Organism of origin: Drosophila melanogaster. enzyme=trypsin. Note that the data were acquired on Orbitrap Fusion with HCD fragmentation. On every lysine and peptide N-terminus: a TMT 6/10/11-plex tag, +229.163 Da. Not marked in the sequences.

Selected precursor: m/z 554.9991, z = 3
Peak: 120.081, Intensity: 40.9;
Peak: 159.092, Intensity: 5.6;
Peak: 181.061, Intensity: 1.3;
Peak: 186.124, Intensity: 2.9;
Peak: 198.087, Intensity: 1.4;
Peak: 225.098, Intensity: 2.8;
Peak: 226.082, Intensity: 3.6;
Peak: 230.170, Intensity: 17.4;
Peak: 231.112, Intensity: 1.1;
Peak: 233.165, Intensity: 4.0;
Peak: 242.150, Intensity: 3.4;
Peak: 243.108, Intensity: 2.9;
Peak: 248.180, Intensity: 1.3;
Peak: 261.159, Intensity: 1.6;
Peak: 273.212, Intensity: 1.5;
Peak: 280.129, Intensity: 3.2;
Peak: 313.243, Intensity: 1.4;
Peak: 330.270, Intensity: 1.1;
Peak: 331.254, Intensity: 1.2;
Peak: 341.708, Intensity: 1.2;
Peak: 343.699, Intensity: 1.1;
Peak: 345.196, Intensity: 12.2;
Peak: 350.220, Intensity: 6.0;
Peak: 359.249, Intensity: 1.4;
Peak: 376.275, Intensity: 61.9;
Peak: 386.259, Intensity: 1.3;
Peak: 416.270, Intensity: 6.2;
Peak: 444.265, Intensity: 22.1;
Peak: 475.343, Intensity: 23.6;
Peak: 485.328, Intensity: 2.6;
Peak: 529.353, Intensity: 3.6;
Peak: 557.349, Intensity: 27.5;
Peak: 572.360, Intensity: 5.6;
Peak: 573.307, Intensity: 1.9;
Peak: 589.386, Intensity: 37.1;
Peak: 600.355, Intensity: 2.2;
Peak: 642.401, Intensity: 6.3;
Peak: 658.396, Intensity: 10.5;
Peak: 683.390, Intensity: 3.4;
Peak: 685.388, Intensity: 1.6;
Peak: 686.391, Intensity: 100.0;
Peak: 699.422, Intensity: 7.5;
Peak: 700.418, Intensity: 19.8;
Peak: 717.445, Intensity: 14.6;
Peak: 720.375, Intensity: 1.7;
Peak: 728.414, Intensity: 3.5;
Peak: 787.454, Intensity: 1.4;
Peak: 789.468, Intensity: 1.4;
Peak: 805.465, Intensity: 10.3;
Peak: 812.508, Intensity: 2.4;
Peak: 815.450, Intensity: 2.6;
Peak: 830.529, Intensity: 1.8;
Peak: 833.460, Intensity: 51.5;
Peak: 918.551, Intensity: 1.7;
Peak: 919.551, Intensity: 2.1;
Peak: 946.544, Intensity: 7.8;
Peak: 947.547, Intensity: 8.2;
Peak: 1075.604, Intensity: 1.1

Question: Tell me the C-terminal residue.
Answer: Lysine, K.

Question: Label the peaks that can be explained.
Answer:
376.275  y1 +K
475.343  y2 +V
589.386  y3 +N
717.445  y4 +Q
830.529  y5 +L
345.196  b1 +D
444.265  b2 +V
557.349  b3 +L
686.391  b4 +E
833.460  b5 +F
946.544  b6 +L
359.249  y1-NH3
572.360  y3-NH3
700.418  y4-NH3
815.450  b5-H2O
416.270  a2
529.353  a3
658.396  a4
805.465  a5
918.551  a6
233.165  internal FL-CO
242.150  internal LQ
243.108  internal QN
261.159  internal FL
120.081  imm F
230.170  tag ion
947.547  b6 isotope

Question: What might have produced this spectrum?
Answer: DVLEFLQNVK
Probability: 99%

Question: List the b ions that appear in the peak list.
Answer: b1, b2, b3, b4, b5 and b6.